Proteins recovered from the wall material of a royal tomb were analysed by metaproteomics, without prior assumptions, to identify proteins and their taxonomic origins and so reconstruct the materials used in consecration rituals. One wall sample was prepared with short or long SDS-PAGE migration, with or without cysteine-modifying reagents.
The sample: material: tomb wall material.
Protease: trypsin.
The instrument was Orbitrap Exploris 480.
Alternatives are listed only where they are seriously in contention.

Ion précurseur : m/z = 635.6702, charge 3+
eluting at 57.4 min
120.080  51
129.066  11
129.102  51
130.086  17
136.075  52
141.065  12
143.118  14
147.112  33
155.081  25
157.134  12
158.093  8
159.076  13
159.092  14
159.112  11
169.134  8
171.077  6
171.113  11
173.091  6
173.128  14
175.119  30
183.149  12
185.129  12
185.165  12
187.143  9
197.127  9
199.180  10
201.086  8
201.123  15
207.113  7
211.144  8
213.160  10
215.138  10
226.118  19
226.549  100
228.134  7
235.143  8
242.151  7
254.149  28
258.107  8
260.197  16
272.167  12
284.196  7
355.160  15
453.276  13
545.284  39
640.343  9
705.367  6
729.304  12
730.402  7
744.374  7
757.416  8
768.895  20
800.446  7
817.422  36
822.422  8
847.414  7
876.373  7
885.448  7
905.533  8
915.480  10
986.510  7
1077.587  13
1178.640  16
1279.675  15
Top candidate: GTLPGAETTGDFKEQLLK
How sure: very high
PTMs: none; Precursor mass error: -0.2 ppm; Explained intensity: 45%; Bond coverage: 10 of 17
Peaks accounted for: 147.112 (y1), 260.197 (y2), 187.143 (y3^2+), 905.533 (y7), 453.276 (y7^2+), 1077.587 (y9), 1178.640 (y10), 1279.675 (y11), 640.343 (y11^2+), 768.895 (y14^2+), 817.422 (y15^2+), 545.284 (y15^3+), 159.076 (b2), 129.102 (y1-H2O), 130.086 (y1-NH3), 915.480 (y17-H2O^2+), 141.065 (b2-H2O), 254.149 (b3-H2O), 226.118 (PGA internal), 258.107 (GAE internal), 355.160 (PGAE internal), 120.080 (imm. F)